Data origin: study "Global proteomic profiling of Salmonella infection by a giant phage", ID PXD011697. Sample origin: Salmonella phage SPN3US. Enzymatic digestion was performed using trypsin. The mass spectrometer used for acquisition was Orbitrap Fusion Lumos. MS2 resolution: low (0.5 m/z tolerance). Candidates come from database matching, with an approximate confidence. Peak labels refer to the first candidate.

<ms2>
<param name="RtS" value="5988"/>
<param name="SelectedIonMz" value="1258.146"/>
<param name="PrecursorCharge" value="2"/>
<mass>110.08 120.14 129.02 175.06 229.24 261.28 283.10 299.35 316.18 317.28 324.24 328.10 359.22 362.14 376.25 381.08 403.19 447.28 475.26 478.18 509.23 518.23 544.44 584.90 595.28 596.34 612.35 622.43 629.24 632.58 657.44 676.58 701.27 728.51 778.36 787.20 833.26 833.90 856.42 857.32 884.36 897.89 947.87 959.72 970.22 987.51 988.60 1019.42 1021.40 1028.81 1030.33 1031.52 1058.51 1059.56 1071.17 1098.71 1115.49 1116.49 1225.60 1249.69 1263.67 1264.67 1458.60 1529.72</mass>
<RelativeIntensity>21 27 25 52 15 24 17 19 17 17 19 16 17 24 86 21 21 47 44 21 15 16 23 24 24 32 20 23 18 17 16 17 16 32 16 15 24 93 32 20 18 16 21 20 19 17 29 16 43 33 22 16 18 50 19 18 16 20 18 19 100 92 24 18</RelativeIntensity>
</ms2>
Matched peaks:
110.08: H immonium
175.06: y1
229.24: y2-NH3
261.28: b2
359.22: y3
376.25: b3
447.28: a4
475.26: b4
544.44: y5
622.43: b5
632.58: y11^2+
657.44: y6
701.27: y12^2+
728.51: y7
833.90: y15^2+
856.42: y8
857.32: y8 isotope
947.87: y17^2+
987.51: b8
1019.42: y9
1021.40: y18^2+
1058.51: b9
1115.49: b10
1263.67: y11
1264.67: y11 isotope
Shortlist:
- FLDVFIDHAGHPFYQALGQLAR: secure
Modified residues: none | Molecular formula: C119H171N31O30 | Bonds covered: 16 of 21 | Measured neutral mass: 2514.277 Da